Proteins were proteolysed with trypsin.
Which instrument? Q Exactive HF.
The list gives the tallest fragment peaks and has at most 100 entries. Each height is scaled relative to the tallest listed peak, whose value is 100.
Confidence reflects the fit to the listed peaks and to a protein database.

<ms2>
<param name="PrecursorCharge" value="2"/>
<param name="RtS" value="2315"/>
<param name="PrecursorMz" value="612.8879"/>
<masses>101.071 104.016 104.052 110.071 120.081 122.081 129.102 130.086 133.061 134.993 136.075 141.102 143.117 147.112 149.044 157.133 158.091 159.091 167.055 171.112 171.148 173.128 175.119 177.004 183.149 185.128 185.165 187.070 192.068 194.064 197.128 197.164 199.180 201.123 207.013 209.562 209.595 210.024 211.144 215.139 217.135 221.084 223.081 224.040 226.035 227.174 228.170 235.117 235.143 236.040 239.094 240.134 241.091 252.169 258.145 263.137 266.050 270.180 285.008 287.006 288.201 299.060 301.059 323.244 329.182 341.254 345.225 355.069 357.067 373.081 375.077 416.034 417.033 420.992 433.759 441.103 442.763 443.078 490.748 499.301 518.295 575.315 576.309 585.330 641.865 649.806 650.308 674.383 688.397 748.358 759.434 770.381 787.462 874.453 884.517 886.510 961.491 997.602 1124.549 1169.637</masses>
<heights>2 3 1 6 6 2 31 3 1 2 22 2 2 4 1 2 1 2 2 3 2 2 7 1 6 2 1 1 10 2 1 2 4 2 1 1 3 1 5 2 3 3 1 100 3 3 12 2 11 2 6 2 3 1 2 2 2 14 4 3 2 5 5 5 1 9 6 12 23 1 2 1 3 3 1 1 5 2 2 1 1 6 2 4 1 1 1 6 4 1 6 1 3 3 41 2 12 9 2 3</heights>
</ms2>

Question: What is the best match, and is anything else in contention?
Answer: VKLPLTIDAVR [0.99]

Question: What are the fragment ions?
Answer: 175.119 (y1), 345.225 (y3), 674.383 (y6), 787.462 (y7), 884.517 (y8), 442.763 (y8^2), 997.602 (y9), 499.301 (y9^2), 228.170 (b2), 341.254 (b3), 158.091 (y1-NH3), 329.182 (y6-NH3^2), 433.759 (y8-H2O^2), 211.144 (b2-NH3), 323.244 (b3-H2O)
Probably co-isolated: VYSDALGELTR/2 at m/z 612.32, with 263.137 (b2), 518.295 (y4), 575.315 (y5), 688.397 (y6), 759.434 (y7), 961.491 (y9), 1124.549 (y10)